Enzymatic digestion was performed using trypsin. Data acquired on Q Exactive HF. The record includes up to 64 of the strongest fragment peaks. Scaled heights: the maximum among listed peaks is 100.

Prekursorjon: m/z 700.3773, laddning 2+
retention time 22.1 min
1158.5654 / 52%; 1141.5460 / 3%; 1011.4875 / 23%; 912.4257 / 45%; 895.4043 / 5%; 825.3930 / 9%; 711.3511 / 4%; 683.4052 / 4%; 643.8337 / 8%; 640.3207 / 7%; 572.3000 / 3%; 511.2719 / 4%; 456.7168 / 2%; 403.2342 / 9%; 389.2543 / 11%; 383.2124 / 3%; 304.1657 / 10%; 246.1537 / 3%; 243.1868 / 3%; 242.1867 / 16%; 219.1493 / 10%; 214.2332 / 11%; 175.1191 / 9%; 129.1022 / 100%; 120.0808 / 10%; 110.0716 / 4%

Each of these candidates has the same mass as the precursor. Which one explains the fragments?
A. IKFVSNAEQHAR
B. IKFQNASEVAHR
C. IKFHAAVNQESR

A (IKFVSNAEQHAR). A count of matched b and y ions gives 14 for A, 7 for B and 6 for C.

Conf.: 99%
Marked peaks:
- H immonium, 110.0716
- F immonium, 120.0808
- y_1, 175.1191
- b_2, 242.1867
- y_2, 246.1537
- y_3, 383.2124
- b_3, 389.2543
- y_8(2+), 456.7168
- y_4, 511.2719
- y_5, 640.3207
- y_11(2+), 643.8337
- y_6, 711.3511
- y_7, 825.3930
- y_8-NH3, 895.4043
- y_8, 912.4257
- y_9, 1011.4875
- y_10-NH3, 1141.5460
- y_10, 1158.5654